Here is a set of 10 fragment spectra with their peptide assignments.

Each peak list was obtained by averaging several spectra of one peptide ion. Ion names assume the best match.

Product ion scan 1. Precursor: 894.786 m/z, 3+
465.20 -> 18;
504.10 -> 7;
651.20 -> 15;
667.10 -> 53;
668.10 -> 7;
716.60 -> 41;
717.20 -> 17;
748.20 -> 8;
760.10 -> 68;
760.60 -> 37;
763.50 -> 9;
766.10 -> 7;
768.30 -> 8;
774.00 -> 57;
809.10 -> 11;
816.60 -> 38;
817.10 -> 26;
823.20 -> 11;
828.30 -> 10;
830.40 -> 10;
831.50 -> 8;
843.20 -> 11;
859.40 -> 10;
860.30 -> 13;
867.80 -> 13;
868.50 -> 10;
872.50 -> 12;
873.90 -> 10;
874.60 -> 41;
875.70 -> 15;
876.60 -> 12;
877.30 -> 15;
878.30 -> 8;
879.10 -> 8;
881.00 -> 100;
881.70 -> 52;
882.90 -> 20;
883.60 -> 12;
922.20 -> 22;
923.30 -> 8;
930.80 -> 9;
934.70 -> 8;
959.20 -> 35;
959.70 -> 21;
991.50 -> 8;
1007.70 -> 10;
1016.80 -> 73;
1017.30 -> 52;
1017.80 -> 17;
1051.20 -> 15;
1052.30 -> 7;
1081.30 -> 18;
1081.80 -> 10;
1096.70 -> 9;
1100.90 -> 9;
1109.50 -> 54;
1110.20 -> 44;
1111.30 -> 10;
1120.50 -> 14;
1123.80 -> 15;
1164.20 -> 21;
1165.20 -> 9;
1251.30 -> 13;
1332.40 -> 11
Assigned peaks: b4 465.20; b5-18 504.10; b6 651.20; y14^2+ 667.10; y15^2+ 716.60; b7-18 748.20; y16^2+ or b15^2+ 760.10; b7 766.10; y24^3+ 774.00; y17^2+ 816.60; b8 823.20; y25^3+ 828.30; b18^2+ 859.40; y18^2+ 881.00; b9 922.20; b9 isotope 923.30; y19^2+ 930.80; y20^2+ 959.20; y21^2+ 1016.80; b10 1051.20; b10 isotope 1052.30; y22^2+ 1081.30; y23^2+ 1109.50; b11 1164.20; b11 isotope 1165.20; b12 1251.30; b13-18 or y14 1332.40
Putative peptide: C[+39.9949]GYTGEDGVEISVPAAGAVHLATALLK
Confidence: 0.90
Bonds covered: 13 of 26
Order not fixed by the main ion series: C1-G2, P14-A18, V19-K27

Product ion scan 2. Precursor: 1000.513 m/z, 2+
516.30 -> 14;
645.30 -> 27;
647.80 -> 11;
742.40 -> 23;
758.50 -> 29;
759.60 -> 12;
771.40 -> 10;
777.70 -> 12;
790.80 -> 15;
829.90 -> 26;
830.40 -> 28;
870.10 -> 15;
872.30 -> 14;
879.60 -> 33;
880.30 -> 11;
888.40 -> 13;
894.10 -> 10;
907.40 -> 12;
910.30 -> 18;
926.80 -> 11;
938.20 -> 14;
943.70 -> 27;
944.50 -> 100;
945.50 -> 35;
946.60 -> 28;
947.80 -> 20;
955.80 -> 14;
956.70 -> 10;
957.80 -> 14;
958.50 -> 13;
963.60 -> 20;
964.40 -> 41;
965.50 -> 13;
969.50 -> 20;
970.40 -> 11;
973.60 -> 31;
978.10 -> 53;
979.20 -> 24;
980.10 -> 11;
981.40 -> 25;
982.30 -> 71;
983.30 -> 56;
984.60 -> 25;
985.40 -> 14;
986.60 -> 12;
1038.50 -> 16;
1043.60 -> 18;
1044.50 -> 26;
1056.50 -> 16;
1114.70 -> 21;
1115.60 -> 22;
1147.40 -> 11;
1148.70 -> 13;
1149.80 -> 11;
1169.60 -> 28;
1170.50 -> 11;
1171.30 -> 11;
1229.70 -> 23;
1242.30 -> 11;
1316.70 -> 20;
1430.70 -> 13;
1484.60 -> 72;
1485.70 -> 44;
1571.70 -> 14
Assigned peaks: b5 or y4 516.30; y5 645.30; y6 758.50; y6 isotope 759.60; b8 771.40; y16^2+ 829.90; y17^2+ 879.60; y8 944.50; y8 isotope 945.50; b11-18 1038.50; y9 1043.60; b11 1056.50; y10 1114.70; y11 1229.70; y12 1316.70; y14 or b15 1484.60; y15 1571.70
Putative peptide: EIVSSPASDAVGELEQQLK
Confidence: 0.99
Bonds covered: 10 of 18
Order not fixed by the main ion series: E1-I2, S5-A7, G12-E13, E15-K19

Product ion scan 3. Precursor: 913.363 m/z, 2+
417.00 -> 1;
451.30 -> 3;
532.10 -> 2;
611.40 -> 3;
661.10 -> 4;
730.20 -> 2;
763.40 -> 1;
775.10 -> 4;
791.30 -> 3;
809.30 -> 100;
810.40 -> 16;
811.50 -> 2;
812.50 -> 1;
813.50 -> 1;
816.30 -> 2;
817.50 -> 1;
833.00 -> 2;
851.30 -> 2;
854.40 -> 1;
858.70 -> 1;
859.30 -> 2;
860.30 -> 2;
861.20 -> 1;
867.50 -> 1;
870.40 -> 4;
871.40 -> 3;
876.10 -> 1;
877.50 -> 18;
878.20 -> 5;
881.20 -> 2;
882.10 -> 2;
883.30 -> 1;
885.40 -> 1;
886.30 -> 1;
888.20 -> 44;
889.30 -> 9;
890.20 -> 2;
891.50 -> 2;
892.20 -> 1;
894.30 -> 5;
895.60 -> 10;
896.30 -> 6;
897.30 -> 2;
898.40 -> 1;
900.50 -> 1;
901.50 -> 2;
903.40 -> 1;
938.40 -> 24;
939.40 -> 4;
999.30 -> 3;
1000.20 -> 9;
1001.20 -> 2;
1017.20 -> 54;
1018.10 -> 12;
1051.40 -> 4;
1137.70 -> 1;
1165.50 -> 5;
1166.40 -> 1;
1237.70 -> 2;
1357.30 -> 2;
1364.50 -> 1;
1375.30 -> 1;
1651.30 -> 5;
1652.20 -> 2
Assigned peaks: y3 451.30; y4 611.40; b5 661.10; b6 775.10; y6-18 791.30; y6 809.30; y6 isotope 810.40; b7-18 870.40; b7-18 isotope 871.40; b7 888.20; b7 isotope 889.30; y7 938.40; y7 isotope 939.40; b8-18 999.30; b8-17 1000.20; b8-17 isotope 1001.20; b8 1017.20; b8 isotope 1018.10; y8 1051.40; y9 1165.50; y9 isotope 1166.40; b13 1651.30; b13 isotope 1652.20
Putative peptide: C[+39.9949]C[+57.0215]LDENLEPTC[+57.0215]FER
Confidence: 0.99
Bonds covered: 7 of 13
Order not fixed by the main ion series: C1-E5, P9-T10, F12-E13

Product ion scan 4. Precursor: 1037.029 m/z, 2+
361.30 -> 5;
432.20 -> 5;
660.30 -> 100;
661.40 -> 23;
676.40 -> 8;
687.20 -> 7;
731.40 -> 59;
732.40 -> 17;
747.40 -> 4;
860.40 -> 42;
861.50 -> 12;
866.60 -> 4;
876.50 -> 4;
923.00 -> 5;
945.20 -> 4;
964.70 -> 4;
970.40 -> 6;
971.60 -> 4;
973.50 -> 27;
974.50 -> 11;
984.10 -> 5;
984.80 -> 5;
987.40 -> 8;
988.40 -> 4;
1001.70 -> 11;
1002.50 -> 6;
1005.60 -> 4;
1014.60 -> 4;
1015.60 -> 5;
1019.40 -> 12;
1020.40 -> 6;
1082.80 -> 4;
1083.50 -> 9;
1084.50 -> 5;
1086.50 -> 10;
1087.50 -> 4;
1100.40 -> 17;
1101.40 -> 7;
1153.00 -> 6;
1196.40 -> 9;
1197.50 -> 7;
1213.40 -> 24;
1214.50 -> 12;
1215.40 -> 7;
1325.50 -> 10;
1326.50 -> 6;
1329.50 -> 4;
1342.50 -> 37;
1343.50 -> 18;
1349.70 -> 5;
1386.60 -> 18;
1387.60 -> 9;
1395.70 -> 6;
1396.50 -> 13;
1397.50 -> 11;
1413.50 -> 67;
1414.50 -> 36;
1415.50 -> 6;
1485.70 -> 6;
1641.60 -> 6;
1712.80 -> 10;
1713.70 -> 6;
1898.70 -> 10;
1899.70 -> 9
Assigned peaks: y2 361.30; y3 432.20; y5 660.30; y5 isotope 661.40; b6 687.20; y6 731.40; y6 isotope 732.40; y7 860.40; y7 isotope 861.50; y15^2+ 866.60; y16^2+ 923.00; b9-17 970.40; b9-17 isotope 971.60; y8 973.50; y8 isotope 974.50; b9 987.40; b9 isotope 988.40; b10-17 1083.50; b10-17 isotope 1084.50; y9 1086.50; y9 isotope 1087.50; b10 1100.40; b10 isotope 1101.40; b11-17 1196.40; b11 1213.40; b11 isotope 1214.50; b12-17 1325.50; b12-17 isotope 1326.50; y11 1329.50; b12 1342.50; b12 isotope 1343.50; y12 1386.60; y12 isotope 1387.60; b13-18 1395.70; b13-17 1396.50; b13-17 isotope 1397.50; b13 1413.50; b13 isotope 1414.50; y13 1485.70; b15 1641.60; b16 1712.80; b17 1898.70; b17 isotope 1899.70
Putative peptide: DILM[+15.9949]VVGNEIIEAPMAWR
Confidence: 0.99
Bonds covered: 13 of 17
Order not fixed by the main ion series: D1-I2, M4-V5, N8-E9, P14-M15

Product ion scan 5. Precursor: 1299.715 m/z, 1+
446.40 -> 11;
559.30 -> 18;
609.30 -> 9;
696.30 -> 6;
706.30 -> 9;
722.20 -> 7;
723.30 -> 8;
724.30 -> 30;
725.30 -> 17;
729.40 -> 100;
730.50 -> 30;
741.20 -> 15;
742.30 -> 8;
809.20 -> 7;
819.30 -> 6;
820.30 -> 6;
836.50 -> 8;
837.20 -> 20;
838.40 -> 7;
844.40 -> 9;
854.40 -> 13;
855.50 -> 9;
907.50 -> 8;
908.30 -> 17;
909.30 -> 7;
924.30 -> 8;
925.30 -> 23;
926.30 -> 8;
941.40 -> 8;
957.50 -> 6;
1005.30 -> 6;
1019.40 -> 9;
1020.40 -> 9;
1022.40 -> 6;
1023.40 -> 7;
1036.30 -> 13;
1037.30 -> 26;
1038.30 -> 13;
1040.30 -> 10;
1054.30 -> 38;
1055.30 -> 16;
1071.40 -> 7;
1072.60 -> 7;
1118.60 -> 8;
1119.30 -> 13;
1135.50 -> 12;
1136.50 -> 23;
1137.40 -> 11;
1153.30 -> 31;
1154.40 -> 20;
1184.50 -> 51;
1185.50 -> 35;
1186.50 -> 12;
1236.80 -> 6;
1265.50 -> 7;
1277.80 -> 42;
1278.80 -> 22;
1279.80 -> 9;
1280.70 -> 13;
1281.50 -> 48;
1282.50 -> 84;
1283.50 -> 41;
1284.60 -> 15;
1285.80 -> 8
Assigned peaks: y5 559.30; b7-18 723.30; y7 729.40; y7 isotope 730.50; b7 741.20; b7 isotope 742.30; y8 844.40; b8 854.40; b9 925.30; b9 isotope 926.30; b10-18 1036.30; b10 1054.30; b10 isotope 1055.30; y10 1071.40; b11-18 1135.50; b11 1153.30; b11 isotope 1154.40; y11 1184.50; y11 isotope 1185.50; precursor-18 1281.50; precursor-17 1282.50
Putative peptide: DLNLDGIIAEVK
Confidence: 0.99
Bonds covered: 9 of 11
Order not fixed by the main ion series: N3-L4, G6-I7

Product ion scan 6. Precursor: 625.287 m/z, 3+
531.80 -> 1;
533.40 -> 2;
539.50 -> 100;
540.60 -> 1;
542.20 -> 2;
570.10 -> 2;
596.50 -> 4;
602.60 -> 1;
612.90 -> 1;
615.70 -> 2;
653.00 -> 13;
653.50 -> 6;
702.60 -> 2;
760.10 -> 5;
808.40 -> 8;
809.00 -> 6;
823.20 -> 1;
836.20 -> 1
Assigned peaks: y14^3+ 539.50; b5 570.10; y10^2+ 596.50; y11^2+ 653.00; y12^2+ 702.60; y13^2+ 760.10; y14^2+ 808.40
Putative peptide: E[-18.0106]FPDVLEC[+57.0215]TMSHAVEK
Confidence: 0.90
Bonds covered: 5 of 15
Order not fixed by the main ion series: E1-F2, E7-K16

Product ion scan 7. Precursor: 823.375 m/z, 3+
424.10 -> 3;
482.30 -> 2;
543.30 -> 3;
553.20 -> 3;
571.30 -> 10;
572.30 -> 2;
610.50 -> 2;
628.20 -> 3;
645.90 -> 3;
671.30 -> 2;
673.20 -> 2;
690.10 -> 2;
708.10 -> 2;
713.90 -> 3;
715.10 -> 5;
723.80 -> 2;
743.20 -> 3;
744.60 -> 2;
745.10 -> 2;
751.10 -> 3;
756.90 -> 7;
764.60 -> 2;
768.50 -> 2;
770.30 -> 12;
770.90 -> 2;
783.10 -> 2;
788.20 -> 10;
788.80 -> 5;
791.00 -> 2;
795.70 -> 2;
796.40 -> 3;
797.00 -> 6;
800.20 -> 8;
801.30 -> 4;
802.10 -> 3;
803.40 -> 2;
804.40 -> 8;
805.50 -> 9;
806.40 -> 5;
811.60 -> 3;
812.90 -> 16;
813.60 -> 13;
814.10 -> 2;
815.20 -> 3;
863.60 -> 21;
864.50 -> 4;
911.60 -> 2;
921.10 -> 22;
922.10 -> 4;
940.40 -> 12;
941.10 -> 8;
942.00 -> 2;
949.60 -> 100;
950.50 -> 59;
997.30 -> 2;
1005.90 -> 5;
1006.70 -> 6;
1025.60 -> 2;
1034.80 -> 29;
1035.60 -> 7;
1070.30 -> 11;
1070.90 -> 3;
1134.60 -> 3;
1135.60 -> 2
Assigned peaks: b6 571.30; b6 isotope 572.30; b7 628.20; b8 743.20; y15^2+ 812.90; y16^2+ 863.60; y17^2+ 921.10; y18-18^2+ 940.40; y18^2+ 949.60; y20^2+ 1034.80; y21^2+ 1070.30; y22^2+ 1134.60
Putative peptide: AEEAGIGDTPNMEDQAAGHVTQAR
Confidence: 0.90
Bonds covered: 7 of 23
Order not fixed by the main ion series: A1-E2, G5-I6, P10-R24

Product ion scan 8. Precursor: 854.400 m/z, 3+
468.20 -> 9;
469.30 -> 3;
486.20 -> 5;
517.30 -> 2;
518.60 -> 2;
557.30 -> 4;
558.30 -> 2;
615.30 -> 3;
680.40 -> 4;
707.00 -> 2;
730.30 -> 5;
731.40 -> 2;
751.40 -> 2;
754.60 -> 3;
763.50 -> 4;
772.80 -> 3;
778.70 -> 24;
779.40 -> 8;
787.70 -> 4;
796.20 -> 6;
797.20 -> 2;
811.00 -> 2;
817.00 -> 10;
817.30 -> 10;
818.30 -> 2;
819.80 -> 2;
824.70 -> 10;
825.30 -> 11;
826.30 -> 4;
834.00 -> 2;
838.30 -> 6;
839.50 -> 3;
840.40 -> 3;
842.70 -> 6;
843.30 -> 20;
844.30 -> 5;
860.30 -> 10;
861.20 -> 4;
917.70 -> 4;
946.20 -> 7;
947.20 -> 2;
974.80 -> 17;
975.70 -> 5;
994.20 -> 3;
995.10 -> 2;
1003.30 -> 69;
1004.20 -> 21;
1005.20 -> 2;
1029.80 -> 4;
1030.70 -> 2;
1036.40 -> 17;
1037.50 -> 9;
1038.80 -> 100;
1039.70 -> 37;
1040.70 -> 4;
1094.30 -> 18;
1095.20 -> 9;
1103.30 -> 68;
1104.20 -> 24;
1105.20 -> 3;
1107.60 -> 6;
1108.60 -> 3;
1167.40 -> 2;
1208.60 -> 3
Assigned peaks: b4-18 468.20; b4-18 isotope 469.30; y5 517.30; b5 557.30; b5 isotope 558.30; y6 680.40; y7 751.40; b16^2+ 763.50; y24^3+ 778.70; y25^3+ 817.00; y16^2+ 824.70; b9-18 825.30; y8 838.30; b9 843.30; b9 isotope 844.30; y17^2+ 860.30; y20^2+ 974.80; y21^2+ 1003.30; y10 1036.40; y10 isotope 1037.50; y22^2+ 1038.80; y23^2+ 1103.30; y11 1107.60; y11 isotope 1108.60; y12 1208.60
Putative peptide: [+42.0106]-ADKEAGGGDAGPRETAPTSAYSSPAR
Confidence: 0.99
Bonds covered: 15 of 25
Order not fixed by the main ion series: G7-D9, G11-E14, P17-T18, S22-R26

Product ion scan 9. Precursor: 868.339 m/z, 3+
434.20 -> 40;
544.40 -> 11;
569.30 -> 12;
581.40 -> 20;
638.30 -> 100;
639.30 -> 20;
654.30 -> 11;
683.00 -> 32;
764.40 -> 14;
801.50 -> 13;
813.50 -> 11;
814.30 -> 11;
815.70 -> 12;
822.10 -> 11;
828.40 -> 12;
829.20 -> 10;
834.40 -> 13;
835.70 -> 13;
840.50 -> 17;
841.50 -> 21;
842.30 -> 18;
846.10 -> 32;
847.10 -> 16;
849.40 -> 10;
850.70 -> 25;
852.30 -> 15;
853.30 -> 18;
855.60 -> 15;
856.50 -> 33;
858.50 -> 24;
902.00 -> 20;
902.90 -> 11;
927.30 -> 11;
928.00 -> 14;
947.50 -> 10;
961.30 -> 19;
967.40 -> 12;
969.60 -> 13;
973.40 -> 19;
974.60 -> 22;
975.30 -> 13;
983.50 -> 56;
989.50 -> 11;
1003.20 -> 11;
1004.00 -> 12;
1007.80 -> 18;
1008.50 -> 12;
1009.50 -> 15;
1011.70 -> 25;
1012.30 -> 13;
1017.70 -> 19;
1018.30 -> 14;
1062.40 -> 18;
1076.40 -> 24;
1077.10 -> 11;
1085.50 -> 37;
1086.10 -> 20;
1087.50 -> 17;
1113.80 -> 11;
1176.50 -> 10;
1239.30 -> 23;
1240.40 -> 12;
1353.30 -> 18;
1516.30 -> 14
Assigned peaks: y4 434.20; y10^2+ 544.40; b6 569.30; y5 581.40; y6 638.30; y6 isotope 639.30; y12^2+ 654.30; y13^2+ 683.00; y14^2+ 764.40; y7 801.50; b16^2+ 815.70; y15^2+ 822.10; b9-18 828.40; b9 846.10; b9 isotope 847.10; y8 858.50; b18^2+ 902.00; b10 961.30; y9 973.40; b19-18^2+ 974.60; b19^2+ 983.50; y18^2+ 989.50; y19^2+ 1018.30; b11 1076.40; b21^2+ 1085.50; y10 1087.50; b22^2+ 1113.80; b12 1239.30; b12 isotope 1240.40
Putative peptide: AYGGGYGGYDDYGGYNDGYGFGSDR
Confidence: 0.99
Bonds covered: 15 of 24
Order not fixed by the main ion series: A1-Y6, G8-Y9, G14-Y15, S23-R25

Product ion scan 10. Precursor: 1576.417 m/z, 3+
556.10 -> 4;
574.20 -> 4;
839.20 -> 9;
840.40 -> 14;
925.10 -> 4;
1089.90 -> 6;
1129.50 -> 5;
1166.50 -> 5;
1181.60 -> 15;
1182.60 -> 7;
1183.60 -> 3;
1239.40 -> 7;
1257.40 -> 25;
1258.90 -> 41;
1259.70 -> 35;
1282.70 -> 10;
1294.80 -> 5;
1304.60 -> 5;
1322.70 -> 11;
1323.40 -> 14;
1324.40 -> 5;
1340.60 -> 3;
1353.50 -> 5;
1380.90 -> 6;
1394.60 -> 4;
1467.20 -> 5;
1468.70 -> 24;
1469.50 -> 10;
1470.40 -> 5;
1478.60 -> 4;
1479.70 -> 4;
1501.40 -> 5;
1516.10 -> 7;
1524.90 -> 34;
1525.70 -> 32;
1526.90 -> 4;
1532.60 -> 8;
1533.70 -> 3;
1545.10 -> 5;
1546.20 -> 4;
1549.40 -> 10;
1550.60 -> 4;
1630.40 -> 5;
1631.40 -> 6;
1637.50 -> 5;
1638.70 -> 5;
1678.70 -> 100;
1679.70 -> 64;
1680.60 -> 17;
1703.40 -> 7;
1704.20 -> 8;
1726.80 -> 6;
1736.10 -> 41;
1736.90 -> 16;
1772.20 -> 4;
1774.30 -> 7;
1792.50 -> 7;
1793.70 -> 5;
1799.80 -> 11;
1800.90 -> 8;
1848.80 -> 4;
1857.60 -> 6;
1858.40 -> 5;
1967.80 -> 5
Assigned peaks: b5-18 556.10; b5 574.20; y16^2+ 840.40; y18^2+ 925.10; b10 1129.50; y11 1181.60; y11 isotope 1182.60; b12-18 1239.40; b12 1257.40; y24^2+ 1258.90; y12 1282.70; y25^2+ 1294.80; y26^2+ 1323.40; y13 1353.50; y27^2+ 1380.90; y14 or b28^2+ 1468.70; b29-18^2+ 1516.10; b29^2+ 1524.90; b31^2+ 1630.40; y16 1678.70; y16 isotope 1679.70; y33^2+ 1736.10; y35^2+ 1799.80; y36^2+ 1857.60; b18 1967.80
Putative peptide: ETEDVPDDLDGAPIEEELDGAPLEDVDGIPIDATPIDDLDGVPIK
Confidence: 0.90
Bonds covered: 14 of 44
Order not fixed by the main ion series: E1-V5, P6-L9, G11-A12, P13-L18, P22-D27, G28-I29, P30-I31, P35-K45

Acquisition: Biological source: Rattus norvegicus. For these spectra the fragmentation method was CID. Fragments were measured at unit resolution, so match them within 0.5 m/z.